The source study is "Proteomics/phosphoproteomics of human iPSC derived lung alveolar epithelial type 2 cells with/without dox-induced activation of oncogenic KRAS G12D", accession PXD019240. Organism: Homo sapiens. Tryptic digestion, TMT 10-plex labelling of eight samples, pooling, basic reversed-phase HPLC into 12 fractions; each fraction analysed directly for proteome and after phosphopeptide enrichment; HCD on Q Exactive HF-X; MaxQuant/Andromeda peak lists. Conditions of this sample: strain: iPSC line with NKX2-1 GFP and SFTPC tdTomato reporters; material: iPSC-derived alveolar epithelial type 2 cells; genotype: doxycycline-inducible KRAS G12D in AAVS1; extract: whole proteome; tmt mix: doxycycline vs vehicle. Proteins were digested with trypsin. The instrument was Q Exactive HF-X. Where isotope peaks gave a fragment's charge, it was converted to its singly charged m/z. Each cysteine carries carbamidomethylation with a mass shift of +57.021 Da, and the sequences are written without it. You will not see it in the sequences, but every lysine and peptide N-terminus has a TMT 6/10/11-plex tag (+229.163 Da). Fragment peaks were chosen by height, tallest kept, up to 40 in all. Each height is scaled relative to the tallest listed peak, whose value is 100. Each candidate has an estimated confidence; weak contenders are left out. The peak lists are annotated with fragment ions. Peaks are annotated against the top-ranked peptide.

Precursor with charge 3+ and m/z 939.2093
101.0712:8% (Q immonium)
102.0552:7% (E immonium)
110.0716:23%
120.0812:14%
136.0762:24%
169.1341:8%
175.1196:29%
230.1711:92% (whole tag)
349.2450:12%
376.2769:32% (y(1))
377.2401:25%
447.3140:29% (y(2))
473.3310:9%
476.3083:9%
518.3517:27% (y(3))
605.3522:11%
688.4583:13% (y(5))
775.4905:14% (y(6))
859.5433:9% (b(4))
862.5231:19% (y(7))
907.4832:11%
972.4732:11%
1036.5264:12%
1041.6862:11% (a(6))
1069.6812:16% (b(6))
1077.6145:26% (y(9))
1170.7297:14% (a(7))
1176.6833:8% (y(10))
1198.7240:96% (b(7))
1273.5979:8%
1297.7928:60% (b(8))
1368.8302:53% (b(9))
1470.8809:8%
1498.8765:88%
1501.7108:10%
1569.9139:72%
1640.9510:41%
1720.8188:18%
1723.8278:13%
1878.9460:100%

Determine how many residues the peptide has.
Number of residues: 22.

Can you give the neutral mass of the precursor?
The value is 2814.606 Da, the product of (m/z − 1.00728) and 3.

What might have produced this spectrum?
KSQGPLEVAEAAVSQSSGLAAK
Confidence: 0.99

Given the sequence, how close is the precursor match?
The theoretical m/z is 939.2093, which gives an error of 0.0 ppm.

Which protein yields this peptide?
Core histone macro-H2A.2 (MACROH2A2, Q9P0M6), residues 250 to 271.

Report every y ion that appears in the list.
y1, y2, y3, y5, y6, y7, y9 and y10.

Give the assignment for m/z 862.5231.
m/z 862.5231: y(7), the last 7 residues (SSGLAAK), charge 1+.